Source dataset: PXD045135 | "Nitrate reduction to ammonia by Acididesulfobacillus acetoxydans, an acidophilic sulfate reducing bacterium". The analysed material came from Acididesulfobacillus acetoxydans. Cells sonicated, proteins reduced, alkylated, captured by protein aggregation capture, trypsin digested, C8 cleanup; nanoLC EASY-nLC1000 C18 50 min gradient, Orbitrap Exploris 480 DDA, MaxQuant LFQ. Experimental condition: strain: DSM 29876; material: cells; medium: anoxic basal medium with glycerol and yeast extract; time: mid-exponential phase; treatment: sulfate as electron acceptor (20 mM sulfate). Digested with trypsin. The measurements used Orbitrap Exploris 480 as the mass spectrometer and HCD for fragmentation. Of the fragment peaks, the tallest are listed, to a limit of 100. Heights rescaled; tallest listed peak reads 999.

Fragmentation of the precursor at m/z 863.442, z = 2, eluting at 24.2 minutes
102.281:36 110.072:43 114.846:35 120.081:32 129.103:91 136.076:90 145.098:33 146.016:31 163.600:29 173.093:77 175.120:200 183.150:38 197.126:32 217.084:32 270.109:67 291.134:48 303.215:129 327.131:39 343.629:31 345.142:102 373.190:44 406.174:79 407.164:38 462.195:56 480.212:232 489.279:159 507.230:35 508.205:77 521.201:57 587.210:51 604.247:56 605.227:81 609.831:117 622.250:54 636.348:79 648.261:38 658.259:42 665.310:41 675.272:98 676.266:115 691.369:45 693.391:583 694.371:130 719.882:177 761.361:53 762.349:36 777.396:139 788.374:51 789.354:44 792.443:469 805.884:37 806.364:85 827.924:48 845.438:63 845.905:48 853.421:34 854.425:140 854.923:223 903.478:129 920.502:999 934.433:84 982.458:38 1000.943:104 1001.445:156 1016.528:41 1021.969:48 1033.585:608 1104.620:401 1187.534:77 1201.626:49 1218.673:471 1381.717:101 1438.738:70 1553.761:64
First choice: ATDGYNAIQVGFGEKR (prob. 99%)
PTMs: none
Share of listed intensity explained: 73%
Bond coverage: 13 of 15
Protein: Large ribosomal subunit protein uL3 (rplC, A0A8S0WWA4)
Residues: 42-57
Taxon: Acididesulfobacillus acetoxydans
Neutral mass: 1724.869 Da
Specificity: one end was not made by the enzyme
Stretches of unproven order: V10-G11, G13-E14
Peaks accounted for: y1 175.120, y2 303.215, y4 489.279, y5 636.348, y7 792.443, y8 920.502, y9 1033.585, y10 1104.620, y11 1218.673, y11^2 609.831, y12 1381.717, y12^2 691.369, y13 1438.738, y13^2 719.882, y14 1553.761, y14^2 777.396, y15^2 827.924, b2 173.093, b4 345.142, b5 508.205, b6 622.250, b8 806.364, b9 934.433, y8-17 903.478, y11-17 1201.626, b3-18 270.109, b4-18 327.131, b6-18 604.247, b6-17 605.227, b7-18 675.272, b7-17 676.266, b8-17 789.354, a2 145.098, a5 480.212, precursor-18^2 854.425, precursor-17^2 854.923, internal TD 217.084, internal GYNA 406.174, immonium F 120.081, immonium Y 136.076